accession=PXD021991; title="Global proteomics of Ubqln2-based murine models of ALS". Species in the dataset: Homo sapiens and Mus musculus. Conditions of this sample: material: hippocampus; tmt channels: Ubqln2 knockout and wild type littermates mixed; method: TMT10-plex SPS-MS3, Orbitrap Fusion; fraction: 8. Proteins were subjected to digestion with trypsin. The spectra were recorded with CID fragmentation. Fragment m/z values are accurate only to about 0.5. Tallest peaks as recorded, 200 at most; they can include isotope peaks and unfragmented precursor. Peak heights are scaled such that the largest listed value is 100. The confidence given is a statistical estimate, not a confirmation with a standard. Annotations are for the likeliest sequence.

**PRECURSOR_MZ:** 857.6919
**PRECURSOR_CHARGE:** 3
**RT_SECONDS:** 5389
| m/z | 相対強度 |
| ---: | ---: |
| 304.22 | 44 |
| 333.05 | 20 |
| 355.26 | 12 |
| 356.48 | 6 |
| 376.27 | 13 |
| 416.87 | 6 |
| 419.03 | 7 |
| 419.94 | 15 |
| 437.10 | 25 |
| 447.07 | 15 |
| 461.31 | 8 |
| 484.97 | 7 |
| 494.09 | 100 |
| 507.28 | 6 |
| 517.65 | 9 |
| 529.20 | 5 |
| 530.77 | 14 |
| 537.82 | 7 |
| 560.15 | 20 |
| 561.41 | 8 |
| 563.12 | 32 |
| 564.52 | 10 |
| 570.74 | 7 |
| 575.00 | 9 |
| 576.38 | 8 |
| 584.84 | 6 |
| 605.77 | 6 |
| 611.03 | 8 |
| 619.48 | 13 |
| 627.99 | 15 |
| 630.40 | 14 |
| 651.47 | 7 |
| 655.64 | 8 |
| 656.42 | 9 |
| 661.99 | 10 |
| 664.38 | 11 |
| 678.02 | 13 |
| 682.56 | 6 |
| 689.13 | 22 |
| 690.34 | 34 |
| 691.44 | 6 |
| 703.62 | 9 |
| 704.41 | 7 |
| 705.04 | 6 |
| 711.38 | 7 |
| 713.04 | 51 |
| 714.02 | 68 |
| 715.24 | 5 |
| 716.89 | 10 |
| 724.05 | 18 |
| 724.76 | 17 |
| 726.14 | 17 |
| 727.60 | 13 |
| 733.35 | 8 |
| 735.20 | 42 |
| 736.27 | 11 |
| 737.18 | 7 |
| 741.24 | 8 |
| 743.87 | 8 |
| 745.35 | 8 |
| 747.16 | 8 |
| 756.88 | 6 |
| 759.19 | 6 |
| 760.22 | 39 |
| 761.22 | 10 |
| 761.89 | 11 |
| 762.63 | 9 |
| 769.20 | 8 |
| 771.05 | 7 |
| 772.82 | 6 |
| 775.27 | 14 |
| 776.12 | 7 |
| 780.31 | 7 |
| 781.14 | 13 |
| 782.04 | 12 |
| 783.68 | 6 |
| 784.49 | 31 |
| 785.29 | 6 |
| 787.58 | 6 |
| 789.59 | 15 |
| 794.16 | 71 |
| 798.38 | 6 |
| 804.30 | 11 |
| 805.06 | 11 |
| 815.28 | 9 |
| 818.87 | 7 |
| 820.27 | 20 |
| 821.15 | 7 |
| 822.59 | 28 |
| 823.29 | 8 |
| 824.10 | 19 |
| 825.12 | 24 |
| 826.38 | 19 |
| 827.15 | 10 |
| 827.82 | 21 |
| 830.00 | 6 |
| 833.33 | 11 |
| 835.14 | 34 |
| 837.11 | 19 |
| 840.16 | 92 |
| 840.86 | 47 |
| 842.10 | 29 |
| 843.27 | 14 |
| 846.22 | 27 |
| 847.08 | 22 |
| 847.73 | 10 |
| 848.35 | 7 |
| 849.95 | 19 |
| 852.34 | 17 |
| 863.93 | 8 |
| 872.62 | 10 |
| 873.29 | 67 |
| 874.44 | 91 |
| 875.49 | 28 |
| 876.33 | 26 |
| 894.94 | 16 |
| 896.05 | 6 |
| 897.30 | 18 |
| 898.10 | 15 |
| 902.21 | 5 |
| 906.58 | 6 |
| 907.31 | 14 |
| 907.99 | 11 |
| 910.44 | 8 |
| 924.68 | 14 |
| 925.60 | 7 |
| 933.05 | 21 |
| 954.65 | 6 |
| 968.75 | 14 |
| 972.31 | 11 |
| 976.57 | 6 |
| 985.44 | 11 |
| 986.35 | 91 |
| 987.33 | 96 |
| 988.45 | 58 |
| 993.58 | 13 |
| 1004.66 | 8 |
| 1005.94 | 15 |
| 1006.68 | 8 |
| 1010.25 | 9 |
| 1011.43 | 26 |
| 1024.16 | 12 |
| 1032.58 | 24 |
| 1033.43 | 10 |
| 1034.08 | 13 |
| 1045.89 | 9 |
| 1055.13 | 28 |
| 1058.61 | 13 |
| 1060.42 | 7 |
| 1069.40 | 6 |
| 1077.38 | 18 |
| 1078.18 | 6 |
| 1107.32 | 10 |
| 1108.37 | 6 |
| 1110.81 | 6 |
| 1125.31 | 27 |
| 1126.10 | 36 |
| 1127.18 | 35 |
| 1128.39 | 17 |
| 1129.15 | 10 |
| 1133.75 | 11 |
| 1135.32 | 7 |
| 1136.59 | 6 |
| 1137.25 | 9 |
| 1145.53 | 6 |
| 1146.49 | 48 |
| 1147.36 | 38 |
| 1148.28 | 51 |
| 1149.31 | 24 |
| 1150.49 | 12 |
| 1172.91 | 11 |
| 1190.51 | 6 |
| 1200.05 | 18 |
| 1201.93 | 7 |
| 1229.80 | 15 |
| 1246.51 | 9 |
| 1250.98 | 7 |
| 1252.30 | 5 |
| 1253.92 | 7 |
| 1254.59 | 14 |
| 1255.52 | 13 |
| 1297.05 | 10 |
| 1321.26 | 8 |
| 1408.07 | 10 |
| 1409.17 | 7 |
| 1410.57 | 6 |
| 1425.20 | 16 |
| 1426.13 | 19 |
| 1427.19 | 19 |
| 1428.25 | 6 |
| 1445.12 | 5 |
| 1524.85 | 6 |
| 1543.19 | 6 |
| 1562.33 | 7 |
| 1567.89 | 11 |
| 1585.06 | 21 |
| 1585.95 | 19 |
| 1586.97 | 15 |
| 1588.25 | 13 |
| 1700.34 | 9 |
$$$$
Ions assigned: 986.35 b7, 873.29 b6, 713.04 y13++, 1146.49 b8, 304.22 y2, 735.20 y7, 760.22 b5, 1147.36 b8 isotope, 563.12 y5, 1125.31 y10, 689.13 b4, 560.15 b3, 849.95 y15++, 724.05 b11++, 678.02 y6, 736.27 y7 isotope, 761.22 b5 isotope, 1010.25 y9, 655.64 y12++, 419.03 y3
Peptide matches:
#1 (tmt)-C(cam)VAEALLC(cam)N(deam)GQDDC(cam)GDGSDER 0.65
#2 (tmt)-C(cam)VAEALLC(cam)NGQ(deam)DDC(cam)GDGSDER 0.30
Localization is not certain.
Taxon: Mus musculus
Neutral mass: 2570.054 Da